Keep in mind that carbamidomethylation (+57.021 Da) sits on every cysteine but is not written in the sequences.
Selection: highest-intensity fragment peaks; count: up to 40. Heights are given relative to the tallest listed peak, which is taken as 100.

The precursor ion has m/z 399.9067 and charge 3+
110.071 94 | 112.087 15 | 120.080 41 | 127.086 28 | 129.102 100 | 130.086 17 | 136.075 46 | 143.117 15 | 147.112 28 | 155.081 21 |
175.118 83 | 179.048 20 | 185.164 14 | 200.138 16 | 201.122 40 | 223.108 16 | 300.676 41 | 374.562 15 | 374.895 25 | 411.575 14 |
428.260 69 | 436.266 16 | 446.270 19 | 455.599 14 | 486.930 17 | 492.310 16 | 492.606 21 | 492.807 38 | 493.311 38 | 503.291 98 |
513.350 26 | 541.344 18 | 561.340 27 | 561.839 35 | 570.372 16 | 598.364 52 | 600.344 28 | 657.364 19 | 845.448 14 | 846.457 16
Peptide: RISALGPGGLTR
Posterior probability: 0.99
Modified residues: none | Molecular formula: C51H92N18O15 | Error: -0.6 ppm | Bonds covered: 6 of 11 | Stretches of unproven order: R1-A4, G9-T11
Fragment annotation:
110.071 94 "unknown" | 112.087 15 "imm R-NH3" | 120.080 41 "unknown" | 127.086 28 "b2-NH3(2+)" | 129.102 100 "unknown" | 130.086 17 "unknown" | 136.075 46 "unknown" | 143.117 15 "unknown" | 147.112 28 "unknown" | 155.081 21 "unknown" |
175.118 83 "y1" | 179.048 20 "unknown" | 185.164 14 "unknown" | 200.138 16 "unknown" | 201.122 40 "unknown" | 223.108 16 "unknown" | 300.676 41 "y6(2+)" | 374.562 15 "unknown" | 374.895 25 "unknown" | 411.575 14 "unknown" |
428.260 69 "b4" | 436.266 16 "unknown" | 446.270 19 "y4" | 455.599 14 "unknown" | 486.930 17 "unknown" | 492.310 16 "unknown" | 492.606 21 "unknown" | 492.807 38 "unknown" | 493.311 38 "unknown" | 503.291 98 "y5" |
513.350 26 "a5" | 541.344 18 "b5" | 561.340 27 "unknown" | 561.839 35 "unknown" | 570.372 16 "a6" | 598.364 52 "b6" | 600.344 28 "y6" | 657.364 19 "y7" | 845.448 14 "unknown" | 846.457 16 "unknown"

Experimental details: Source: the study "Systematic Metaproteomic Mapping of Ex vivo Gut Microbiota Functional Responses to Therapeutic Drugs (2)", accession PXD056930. Recorded for this sample: organism: human gut metagenome; material: feces (ex vivo cultured gut microbiota). Digestion of the proteins employed trypsin. Recorded with HCD fragmentation (instrument: Orbitrap Exploris 480).